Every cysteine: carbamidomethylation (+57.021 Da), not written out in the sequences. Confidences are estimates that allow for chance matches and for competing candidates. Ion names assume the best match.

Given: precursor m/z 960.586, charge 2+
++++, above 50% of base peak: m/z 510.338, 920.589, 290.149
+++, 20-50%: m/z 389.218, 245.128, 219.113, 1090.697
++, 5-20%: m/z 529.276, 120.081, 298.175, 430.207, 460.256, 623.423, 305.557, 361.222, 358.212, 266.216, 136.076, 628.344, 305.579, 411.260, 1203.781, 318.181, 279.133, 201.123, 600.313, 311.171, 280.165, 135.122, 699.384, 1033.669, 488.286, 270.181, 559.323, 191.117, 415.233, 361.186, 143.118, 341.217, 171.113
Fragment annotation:
  266.216 y2 +LK[Label:13C(6)]
  510.338 y4 +PF
  623.423 y5 +L
  920.589 y8 +PSL
  1033.669 y9 +I
  1090.697 y10 +G
  1203.781 y11 +L
  219.113 b2 +AF
  290.149 b3 +A
  389.218 b4 +V
  488.286 b5 +V
  559.323 b6 +A
  135.122 y1-H2O
  628.344 b7-H2O
  699.384 b8-H2O
  191.117 a2
  361.222 a4
  143.118 AV-CO internal
  171.113 AV internal
  201.123 SL internal
  245.128 PF internal
  270.181 AVV internal
  280.165 IPS-H2O internal
  298.175 IPS internal
  318.181 FAV internal
  341.217 AVVA internal
  358.212 LPF internal
  411.260 IPSL internal
  120.081 imm(F)
Rank 1: AFAVVASALGIPSLLPFLK[Label:13C(6)] (confidence 99%)
Mods: a heavy SILAC label on K19
Matched intensity: 81%
Bonds covered: 12 of 18
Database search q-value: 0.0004
Source protein: Splicing factor 3B subunit 1 (Sf3b1, Q99NB9)
Protein positions: 631-649
Observed mass: 1919.157 Da
Order not shown by the fragments: A1-F2, S7-A8, P12-L14, P16-F17, L18-K19

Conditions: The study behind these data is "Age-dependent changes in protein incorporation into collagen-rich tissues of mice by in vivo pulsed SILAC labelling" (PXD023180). Origin (species): Mus musculus. Sample details: treatment: pulsed SILAC heavy lysine diet. The proteins underwent trypsin digestion. The technique used to fragment the peptides was HCD.